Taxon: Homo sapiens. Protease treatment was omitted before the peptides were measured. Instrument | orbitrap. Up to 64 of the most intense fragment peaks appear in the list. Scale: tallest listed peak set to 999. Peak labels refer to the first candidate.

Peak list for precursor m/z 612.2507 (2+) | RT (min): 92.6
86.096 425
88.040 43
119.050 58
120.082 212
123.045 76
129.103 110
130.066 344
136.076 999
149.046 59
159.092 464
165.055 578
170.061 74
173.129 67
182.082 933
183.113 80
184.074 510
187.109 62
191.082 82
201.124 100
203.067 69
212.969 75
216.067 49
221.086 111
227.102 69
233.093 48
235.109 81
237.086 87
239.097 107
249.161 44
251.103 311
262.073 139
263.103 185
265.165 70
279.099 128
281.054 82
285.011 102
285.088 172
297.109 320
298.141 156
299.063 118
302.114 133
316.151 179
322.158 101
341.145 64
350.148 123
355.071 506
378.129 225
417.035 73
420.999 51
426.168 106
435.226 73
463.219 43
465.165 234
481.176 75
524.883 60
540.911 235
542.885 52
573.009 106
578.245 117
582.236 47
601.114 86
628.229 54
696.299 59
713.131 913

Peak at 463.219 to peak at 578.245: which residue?
Gap 115.026: aspartate (D), residue mass 115.027.

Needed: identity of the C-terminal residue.
That is tyrosine (Y).

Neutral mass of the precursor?
1222.487 Da, obtained as 2 × (m/z − 1.00728).

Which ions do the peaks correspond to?
86.096 (imm. L/I) | 88.040 (imm. D) | 120.082 (imm. F) | 136.076 (imm. Y) | 159.092 (imm. W) | 173.129 (a2) | 182.082 (y1) | 183.113 (b2-H2O) | 201.124 (b2) | 279.099 (y2-H2O) | 297.109 (y2) | 298.141 (b3-H2O) | 316.151 (b3) | 378.129 (internal-DFD) | 426.168 (internal-FDY) | 435.226 (a4) | 463.219 (b4) | 465.165 (internal-SDFD) | 578.245 (b5)

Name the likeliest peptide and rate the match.
1. LSDFDYWDY (0.99)

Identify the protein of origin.
DNA damage-inducible transcript 4-like protein (DDIT4L, Q96D03), residues 29 to 37.

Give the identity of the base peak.
Identity of m/z 136.076: imm. Y - the immonium ion of tyrosine.

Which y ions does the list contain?
y1 and y2.

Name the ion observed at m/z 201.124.
m/z 201.124 corresponds to b2, i.e. the first 2 residues (LS), charge 1+.